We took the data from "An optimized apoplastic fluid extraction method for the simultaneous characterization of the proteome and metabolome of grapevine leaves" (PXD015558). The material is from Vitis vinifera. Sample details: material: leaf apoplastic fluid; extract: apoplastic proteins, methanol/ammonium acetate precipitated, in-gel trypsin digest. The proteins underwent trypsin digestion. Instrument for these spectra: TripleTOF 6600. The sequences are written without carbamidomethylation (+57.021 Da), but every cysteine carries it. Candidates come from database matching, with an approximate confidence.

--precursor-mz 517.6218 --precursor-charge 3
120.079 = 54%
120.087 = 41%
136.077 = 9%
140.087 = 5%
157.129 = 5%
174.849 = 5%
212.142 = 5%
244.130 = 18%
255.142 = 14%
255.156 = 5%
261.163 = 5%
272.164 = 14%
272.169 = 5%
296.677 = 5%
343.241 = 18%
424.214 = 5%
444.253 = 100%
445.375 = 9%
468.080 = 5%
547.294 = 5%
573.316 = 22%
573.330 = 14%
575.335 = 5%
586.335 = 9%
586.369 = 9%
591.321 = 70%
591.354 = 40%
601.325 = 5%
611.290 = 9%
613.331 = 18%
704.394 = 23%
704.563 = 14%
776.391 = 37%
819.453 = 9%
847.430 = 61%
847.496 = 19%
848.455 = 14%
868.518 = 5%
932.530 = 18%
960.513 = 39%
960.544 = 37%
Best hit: DIRLDYALFTAPR
Conf.: 90%
Calculated monoisotopic mass: 1549.8253 Da | Error: +11.8 ppm | Intensity explained: 56% | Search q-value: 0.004 | Protein: glucan endo-1,3-beta-D-glucosidase (GNS1_6, A0A438I669) | Organism: Vitis vinifera | Precursor neutral mass: 1549.844 Da
Fragment matches:
120.08  immonium F
136.08  immonium Y
255.14  y2-NH3
272.17  y2
424.21  b7^2
444.25  y4
573.32  y5-H2O
591.32  y5
613.33  b5
704.39  y6
776.39  b6
847.43  b7
960.51  b8